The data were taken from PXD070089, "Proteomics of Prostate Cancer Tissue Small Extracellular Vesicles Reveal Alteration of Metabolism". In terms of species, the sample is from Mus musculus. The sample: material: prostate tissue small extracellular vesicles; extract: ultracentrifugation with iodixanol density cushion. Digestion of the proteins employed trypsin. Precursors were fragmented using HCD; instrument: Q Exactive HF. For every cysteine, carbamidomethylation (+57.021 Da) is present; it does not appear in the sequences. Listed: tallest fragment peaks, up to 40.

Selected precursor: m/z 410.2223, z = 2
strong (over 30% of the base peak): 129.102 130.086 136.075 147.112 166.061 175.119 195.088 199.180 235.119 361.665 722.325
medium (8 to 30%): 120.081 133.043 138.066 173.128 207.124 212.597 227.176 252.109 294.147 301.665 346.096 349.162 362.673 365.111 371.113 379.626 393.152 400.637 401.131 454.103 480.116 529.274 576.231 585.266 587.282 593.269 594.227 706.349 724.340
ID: LLNNAM(+15.99)K - very high
PTMs: oxidation on M6
Molecular formula: C34H62N10O11S
Precursor error: -2.4 ppm
Explained intensity: 34%
Bonds covered: 4 of 6
Measured neutral mass: 818.430 Da
Stretches of unproven order: N3-A5
Interpreted peaks:
- y1+, 147.112
- y2+, 294.147
- y5+, 593.269
- y6+, 706.349
- b2+, 227.176
- y1-H2O+, 129.102
- y1-NH3+, 130.086
- y5-CH4SO+, 529.274
- a2+, 199.180